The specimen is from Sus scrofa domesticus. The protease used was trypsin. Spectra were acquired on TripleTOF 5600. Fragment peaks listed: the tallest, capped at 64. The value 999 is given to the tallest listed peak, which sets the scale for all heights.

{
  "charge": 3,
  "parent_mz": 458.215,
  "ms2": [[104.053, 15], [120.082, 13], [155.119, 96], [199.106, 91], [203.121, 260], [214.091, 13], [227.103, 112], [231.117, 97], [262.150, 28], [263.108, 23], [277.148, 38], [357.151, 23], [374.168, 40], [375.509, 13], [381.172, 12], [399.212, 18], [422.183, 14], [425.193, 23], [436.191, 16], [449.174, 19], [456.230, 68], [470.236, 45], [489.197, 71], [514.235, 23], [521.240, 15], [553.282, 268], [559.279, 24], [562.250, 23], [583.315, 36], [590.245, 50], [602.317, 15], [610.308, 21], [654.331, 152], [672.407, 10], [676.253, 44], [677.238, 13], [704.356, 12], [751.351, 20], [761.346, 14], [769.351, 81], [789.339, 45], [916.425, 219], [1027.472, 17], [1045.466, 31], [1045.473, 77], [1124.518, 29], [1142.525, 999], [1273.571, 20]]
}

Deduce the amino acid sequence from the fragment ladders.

The uncharged mass of the precursor at m/z 458.215 (3+) is 1371.623 Da.

Reading the y ions from the C-terminus, with water plus a proton (19.018) as the start:
y2 262.150: +243.132 = a gap (could be D + K, or R + S, in either order)
y3 399.212: +137.062 = H
y4 456.230: +57.018 = G
y5 553.282: +97.052 = P
y6 654.331: +101.049 = T
y7 769.351: +115.020 = D
y8 916.425: +147.074 = F
y9 1045.473: +129.048 = E
y10 1142.525: +97.052 = P
y11 1273.571: +131.046 = M
Going from the last y ion to the whole peptide (MH+): 99.06 = V

Partial sequence: VMPEFDTPGH<243.132>.

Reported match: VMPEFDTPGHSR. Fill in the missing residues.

- SR: calculated 243.133, observed 243.132
Its calculated mass is 1371.624 Da, and the precursor gives 1371.623.

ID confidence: 0.99
Peak assignments: 1142.525 = y10, 553.282 = y5, 203.121 = a2, 916.425 = y8, 654.331 = y6, 227.103 = PE internal, 231.117 = b2, 199.106 = TP internal, 769.351 = y7, 1045.473 = y9, 489.197 = PEFD internal, 456.230 = y4, 590.245 = PEFDT internal, 277.148 = y5++, 1124.518 = y10-H2O, 262.150 = y2, 425.193 = y11+++, 514.235 = y9-H2O++, 751.351 = y7-H2O, 1273.571 = y11, 399.212 = y3, 1027.472 = y9-H2O, 104.053 = imm(M), 120.082 = imm(F)